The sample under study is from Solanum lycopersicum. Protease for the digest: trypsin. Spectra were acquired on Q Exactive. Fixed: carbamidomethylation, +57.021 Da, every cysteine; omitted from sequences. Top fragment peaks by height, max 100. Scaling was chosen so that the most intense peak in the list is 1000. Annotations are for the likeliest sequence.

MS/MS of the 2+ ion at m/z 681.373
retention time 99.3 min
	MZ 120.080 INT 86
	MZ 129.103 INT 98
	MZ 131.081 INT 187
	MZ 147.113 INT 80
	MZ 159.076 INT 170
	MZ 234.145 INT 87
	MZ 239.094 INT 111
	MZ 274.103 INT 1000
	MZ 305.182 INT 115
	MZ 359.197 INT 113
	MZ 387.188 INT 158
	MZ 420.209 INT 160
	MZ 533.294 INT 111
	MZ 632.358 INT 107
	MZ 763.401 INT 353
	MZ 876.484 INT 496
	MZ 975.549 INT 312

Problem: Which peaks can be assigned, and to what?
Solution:
129.103,y1-H2O
131.081,a2
147.113,y1
159.076,b2
234.145,y2
274.103,b3
305.182,y3
387.188,b4
420.209,y4
533.294,y5
632.358,y6
763.401,y7
876.484,y8
975.549,y9

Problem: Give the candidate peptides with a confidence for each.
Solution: SADIVLMVLDASK
Confidence: very high